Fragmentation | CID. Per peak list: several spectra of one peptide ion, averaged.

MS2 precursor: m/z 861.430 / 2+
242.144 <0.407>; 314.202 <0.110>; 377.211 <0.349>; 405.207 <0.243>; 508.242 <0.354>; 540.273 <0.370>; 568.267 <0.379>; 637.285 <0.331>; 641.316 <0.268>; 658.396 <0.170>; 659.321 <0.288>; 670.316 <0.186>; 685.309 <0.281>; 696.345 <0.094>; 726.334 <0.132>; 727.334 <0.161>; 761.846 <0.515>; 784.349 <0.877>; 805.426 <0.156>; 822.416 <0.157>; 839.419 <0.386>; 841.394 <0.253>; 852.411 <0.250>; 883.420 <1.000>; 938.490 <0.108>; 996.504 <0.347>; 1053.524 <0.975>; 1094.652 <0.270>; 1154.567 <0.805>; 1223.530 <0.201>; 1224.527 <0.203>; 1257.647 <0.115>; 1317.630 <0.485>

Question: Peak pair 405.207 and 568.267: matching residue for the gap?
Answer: The peaks are 163.060 apart, matching tyrosine (Y) with residue mass 163.063.

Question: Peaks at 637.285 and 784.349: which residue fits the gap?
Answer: A residue mass of 147.068, that of phenylalanine (F), matches the observed gap of 147.064.

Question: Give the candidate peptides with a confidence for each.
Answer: GLAYYTGIVFEAFDR (prob. 99%)

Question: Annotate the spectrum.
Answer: [(883.420, "y7"), (1053.524, "y9"), (784.349, "y6"), (1154.567, "y10"), (1317.630, "y11"), (242.144, "b3"), (839.419, "b8"), (568.267, "b5"), (540.273, "a5"), (508.242, "y4"), (377.211, "a4"), (996.504, "y8"), (637.285, "y5"), (659.321, "y11^2"), (852.411, "precursor-H2O^2"), (405.207, "b4"), (726.334, "b7"), (938.490, "b9")]

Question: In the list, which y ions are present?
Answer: y4, y5, y6, y7, y8, y9, y10 and y11.